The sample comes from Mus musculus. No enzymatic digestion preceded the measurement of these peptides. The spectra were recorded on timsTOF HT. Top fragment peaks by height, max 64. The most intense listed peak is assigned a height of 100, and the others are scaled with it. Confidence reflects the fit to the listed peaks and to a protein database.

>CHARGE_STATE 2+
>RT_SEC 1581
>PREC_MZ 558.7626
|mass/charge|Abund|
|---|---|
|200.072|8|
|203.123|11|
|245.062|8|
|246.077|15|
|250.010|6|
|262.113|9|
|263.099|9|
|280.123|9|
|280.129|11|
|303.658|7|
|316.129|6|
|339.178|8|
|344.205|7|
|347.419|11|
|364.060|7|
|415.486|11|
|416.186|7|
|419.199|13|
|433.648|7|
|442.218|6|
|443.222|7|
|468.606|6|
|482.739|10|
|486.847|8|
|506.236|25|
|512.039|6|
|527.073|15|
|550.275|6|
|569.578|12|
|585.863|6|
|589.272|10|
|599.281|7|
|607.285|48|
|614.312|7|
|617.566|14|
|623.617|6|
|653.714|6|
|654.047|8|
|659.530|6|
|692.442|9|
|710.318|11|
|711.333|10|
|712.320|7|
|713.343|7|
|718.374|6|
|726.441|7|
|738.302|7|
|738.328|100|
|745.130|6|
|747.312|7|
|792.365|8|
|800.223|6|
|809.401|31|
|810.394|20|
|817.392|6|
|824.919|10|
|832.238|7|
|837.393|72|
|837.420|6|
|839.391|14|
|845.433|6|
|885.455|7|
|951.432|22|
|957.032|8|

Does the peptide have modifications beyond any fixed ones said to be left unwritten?
Negative.

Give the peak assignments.
738.328 → b6
837.393 → b7
607.285 → b5
809.401 → a7
506.236 → b4
951.432 → b8
419.199 → b7^2+
280.129 → y2
589.272 → b5-H2O
263.099 → y2-NH3

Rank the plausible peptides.
* RGYETMVNF, firm

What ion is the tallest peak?
That peak, m/z 738.328, is b6: the first 6 residues (RGYETM), charge 1+.